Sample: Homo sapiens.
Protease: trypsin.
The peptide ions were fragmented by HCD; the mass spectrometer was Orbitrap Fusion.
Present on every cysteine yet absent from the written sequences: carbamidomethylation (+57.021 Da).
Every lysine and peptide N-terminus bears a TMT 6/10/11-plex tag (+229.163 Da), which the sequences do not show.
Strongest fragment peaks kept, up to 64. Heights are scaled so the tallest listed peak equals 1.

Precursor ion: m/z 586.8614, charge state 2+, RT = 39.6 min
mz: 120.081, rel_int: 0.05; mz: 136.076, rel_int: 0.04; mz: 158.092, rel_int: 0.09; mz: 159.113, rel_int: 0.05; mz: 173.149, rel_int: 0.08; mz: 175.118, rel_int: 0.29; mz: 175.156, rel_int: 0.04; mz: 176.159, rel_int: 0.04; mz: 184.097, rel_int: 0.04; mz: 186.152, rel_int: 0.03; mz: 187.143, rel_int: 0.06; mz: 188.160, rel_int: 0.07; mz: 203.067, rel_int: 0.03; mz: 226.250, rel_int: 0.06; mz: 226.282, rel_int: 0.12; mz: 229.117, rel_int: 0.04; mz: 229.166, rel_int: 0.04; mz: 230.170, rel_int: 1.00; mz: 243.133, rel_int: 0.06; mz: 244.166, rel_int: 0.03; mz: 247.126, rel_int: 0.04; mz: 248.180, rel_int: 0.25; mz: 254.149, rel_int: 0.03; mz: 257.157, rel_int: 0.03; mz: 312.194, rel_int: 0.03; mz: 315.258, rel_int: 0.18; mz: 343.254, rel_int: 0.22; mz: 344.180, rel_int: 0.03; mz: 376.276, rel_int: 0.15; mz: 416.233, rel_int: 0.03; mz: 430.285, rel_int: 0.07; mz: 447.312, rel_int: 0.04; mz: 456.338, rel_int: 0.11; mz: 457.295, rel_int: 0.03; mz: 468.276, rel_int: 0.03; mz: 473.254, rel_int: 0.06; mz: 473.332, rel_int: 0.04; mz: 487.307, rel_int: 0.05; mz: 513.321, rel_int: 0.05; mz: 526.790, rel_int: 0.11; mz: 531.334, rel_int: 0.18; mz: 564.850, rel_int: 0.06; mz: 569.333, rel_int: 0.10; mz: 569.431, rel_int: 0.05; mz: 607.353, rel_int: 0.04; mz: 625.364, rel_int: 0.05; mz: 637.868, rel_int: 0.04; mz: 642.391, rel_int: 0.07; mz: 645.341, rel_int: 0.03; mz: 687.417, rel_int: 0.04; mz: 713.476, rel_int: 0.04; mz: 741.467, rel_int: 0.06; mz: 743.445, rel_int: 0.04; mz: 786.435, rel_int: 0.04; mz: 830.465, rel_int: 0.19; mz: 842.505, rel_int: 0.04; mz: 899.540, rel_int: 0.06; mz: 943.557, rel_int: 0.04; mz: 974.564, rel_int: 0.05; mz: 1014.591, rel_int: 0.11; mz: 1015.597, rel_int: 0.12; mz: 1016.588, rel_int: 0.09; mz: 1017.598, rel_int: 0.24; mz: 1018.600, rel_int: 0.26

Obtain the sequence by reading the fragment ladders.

A neutral mass of 1171.708 Da follows from the precursor at m/z 586.8614 with charge 2+.

y series, reading in from the C-terminus, initial value water plus a proton (19.018):
y1 175.118: +156.100 = R
y? 642.391: +467.273 = a gap of unknown composition
y? 743.445: +101.054 = T
y? 830.465: +87.020 = S
Last y -> MH+ (whole peptide): 342.25 = L/I with the terminal +229.16

b series, read from the N-terminus, starting from a proton (1.007):
b1 343.254: +342.247 = L/I with the terminal +229.16
b2 430.285: +87.031 = S
b3 531.334: +101.049 = T
b5 741.467: +210.133 = possibly L/I + P (order not shown)
b6 842.505: +101.038 = T
b7 899.540: +57.035 = G
The last b ion falls 255.16 short of MH+ minus water, which corresponds to possibly R + V (order not shown)

Across the two ladders, b 899.540 to the complement of y 175.118: 99.06 = V

Sequence with mass gaps: LST(210.133 Da)TGVR. Any L could be I.

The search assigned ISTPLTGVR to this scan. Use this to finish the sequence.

Gap 210.133 -> PL (210.137)
The peptide's calculated mass is 1171.713 Da.

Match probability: 99%
Marked peaks:
m/z 175.118: y1
m/z 642.391: y6
m/z 743.445: y7
m/z 830.465: y8
m/z 343.254: b1
m/z 430.285: b2
m/z 531.334: b3
m/z 741.467: b5
m/z 842.505: b6
m/z 899.540: b7
m/z 158.092: y1-NH3
m/z 257.157: y2-NH3
m/z 625.364: y6-NH3
m/z 513.321: b3-H2O
m/z 315.258: a1
m/z 713.476: a5
m/z 230.170: tag ion